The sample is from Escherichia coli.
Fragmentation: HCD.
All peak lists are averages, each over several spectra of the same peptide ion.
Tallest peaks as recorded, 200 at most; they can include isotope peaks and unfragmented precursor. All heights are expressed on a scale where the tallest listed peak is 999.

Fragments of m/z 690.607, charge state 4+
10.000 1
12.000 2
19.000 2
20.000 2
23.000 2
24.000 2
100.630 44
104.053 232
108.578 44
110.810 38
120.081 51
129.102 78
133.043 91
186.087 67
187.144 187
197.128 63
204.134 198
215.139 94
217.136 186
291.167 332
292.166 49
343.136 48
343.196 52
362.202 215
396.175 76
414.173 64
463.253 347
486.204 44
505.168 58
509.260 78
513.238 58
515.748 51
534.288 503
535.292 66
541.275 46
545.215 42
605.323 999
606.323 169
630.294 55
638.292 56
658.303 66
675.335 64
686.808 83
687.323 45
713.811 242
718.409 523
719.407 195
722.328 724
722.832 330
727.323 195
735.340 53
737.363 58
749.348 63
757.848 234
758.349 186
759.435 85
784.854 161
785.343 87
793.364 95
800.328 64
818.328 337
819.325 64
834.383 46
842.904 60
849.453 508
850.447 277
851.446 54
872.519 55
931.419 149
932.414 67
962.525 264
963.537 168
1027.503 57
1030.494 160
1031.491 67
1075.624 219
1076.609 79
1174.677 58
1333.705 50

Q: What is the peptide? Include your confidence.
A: ITGAEDAC[Carbamidomethyl]IVNNNAAAVLLMLAATASGK (confident, 99%)

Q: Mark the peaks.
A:
- imm M, 104.053
- y1-H2O, 129.102
- imm C(cam), 133.043
- int(NA), 186.087
- a2, 187.144
- b2-H2O, 197.128
- y2, 204.134
- b2, 215.139
- y3, 291.167
- y3 isotope, 292.166
- int(NNN), 343.136
- b4, 343.196
- y4, 362.202
- int(NNNA), 414.173
- y5, 463.253
- y6, 534.288
- y6 isotope, 535.292
- y7, 605.323
- y7 isotope, 606.323
- b7, 658.303
- y8, 718.409
- y8 isotope, 719.407
- b8-H2O, 800.328
- b8, 818.328
- b8 isotope, 819.325
- y9, 849.453
- y9 isotope, 850.447
- y9 2nd isotope, 851.446
- b9, 931.419
- b9 isotope, 932.414
- y10, 962.525
- y10 isotope, 963.537
- b10, 1030.494
- b10 isotope, 1031.491
- y11, 1075.624
- y12, 1174.677

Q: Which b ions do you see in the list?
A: b2, b4, b7, b8, b9 and b10.

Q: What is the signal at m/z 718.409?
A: The ion y8 gives the peak at m/z 718.409; it corresponds to the last 8 residues (LAATASGK), charge 1+.